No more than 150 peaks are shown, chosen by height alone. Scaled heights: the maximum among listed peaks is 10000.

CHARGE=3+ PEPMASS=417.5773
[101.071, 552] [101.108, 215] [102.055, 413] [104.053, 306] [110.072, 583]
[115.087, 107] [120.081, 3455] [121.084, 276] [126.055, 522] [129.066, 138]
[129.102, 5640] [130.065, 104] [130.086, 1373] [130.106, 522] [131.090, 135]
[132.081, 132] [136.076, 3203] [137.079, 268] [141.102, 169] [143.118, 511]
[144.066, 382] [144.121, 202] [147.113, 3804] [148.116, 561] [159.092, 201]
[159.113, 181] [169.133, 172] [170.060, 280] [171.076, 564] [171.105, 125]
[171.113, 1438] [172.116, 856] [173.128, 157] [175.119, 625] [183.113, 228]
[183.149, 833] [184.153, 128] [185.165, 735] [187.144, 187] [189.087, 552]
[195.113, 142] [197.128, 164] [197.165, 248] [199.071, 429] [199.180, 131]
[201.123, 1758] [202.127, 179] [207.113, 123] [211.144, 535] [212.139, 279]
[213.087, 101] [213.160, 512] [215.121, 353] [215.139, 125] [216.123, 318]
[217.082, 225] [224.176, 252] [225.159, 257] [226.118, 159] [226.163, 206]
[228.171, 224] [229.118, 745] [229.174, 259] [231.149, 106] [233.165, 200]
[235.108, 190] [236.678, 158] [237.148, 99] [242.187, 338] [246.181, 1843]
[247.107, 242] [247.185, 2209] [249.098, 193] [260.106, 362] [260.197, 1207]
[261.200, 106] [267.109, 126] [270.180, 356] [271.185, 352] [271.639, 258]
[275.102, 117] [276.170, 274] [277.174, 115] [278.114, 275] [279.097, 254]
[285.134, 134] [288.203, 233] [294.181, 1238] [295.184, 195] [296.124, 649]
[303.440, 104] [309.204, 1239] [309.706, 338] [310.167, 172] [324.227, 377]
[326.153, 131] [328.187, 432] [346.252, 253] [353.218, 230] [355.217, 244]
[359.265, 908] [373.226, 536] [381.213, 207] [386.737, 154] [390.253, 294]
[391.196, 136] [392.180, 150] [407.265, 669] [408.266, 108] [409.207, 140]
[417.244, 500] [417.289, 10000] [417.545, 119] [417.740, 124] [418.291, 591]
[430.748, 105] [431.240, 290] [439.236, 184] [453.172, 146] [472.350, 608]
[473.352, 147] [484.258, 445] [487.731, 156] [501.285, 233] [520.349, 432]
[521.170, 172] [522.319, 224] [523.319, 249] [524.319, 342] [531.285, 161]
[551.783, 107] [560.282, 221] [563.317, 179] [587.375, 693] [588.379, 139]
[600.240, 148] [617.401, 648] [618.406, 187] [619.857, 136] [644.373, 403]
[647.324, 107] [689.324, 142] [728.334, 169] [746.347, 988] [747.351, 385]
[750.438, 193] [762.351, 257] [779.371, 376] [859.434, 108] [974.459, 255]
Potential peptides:
- KLMQYDIVIK - 0.99
PTMs: none; Error: -0.3 ppm; Explained intensity: 32%; Bonds covered: 8 of 9; Observed mass: 1249.710 Da
Identified fragments:
129.102 → y1-18
147.113 → y1
136.076 → immonium Y
130.086 → y1-17
260.197 → y2
359.265 → y3
587.375 → y5
472.350 → y4
148.116 → y1 iso1
101.071 → immonium Q
373.226 → b3
130.106 → y1-18 iso1
484.258 → b4-17
328.187 → int. DIV
779.371 → b6
242.187 → b2
104.053 → immonium M
431.240 → y7-17(2+)
137.079 → immonium Y iso1
225.159 → b2-17
762.351 → b6-17
224.176 → b2-18
355.217 → b3-18
501.285 → b4
101.108 → a1
750.438 → y6
236.678 → y4(2+)
392.180 → int. YDI
473.352 → y4 iso1
588.379 → y5 iso1
131.090 → y1-17 iso1
647.324 → b5-17
261.200 → y2 iso1
430.748 → y7-18(2+)
Probably co-isolated: FKDLGEEHFK (3+, m/z 417.21): b2 276.170, y2 294.181, b3 391.196, y4 560.282, y5 689.324, y6 746.347, y7 859.434, y8 974.459

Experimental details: Peptides were produced with trypsin as the protease. Instrument for these spectra: Q Exactive HF-X.